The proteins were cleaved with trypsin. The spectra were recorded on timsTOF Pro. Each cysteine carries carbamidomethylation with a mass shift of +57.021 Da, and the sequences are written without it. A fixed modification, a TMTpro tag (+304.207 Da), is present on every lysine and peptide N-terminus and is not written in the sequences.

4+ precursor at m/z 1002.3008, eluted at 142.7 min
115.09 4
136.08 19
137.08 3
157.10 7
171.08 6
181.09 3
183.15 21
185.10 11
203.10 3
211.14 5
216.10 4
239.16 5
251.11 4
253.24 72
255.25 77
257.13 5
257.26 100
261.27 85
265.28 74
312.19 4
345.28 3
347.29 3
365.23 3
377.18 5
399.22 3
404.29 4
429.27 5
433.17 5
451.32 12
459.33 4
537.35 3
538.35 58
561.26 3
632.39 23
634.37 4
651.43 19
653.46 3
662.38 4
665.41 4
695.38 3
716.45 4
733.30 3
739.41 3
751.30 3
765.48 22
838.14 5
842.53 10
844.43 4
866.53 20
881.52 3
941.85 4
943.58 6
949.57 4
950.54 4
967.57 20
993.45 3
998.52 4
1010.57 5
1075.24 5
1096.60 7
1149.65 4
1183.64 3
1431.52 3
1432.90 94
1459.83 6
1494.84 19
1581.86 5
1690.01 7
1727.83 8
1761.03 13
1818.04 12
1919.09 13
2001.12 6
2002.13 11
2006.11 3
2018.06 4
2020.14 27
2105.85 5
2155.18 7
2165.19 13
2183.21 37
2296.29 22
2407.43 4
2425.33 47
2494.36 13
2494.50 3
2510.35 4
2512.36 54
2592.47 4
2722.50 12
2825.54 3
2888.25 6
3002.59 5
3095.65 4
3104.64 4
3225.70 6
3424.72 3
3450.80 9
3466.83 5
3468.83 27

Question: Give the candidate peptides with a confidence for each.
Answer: VIDPITGKPCAGTTYLESPLTSETTNLSK
Conf.: 0.99

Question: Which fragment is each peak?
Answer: immonium Y at 136.08, internal-PI-CO at 183.15, internal-TT at 203.10, internal-PI at 211.14, internal-TN at 216.10, internal-SPLT at 399.22, b1 at 404.29, y1 at 451.32, y2 at 538.35, b3 at 632.39, y3 at 651.43, y11-NH3++ at 739.41, y4 at 765.48, b5 at 842.53, y5 at 866.53, b6 at 943.58, y6-H2O at 949.57, y6-NH3 at 950.54, y6 at 967.57, b14++ at 1010.57, y7 at 1096.60, y8 at 1183.64, b8 at 1432.90, y11 at 1494.84, y12 at 1581.86, b10 at 1690.01, b11 at 1761.03, b12 at 1818.04, b13 at 1919.09, b14-H2O at 2002.13, b14 at 2020.14, b15-H2O at 2165.19, b15 at 2183.21, b16 at 2296.29, b17 at 2425.33, b18-H2O at 2494.36, b18 at 2512.36, b20 at 2722.50, b27-H2O at 3450.80, b27 at 3468.83

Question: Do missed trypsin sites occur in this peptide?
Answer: Missed sites: 0.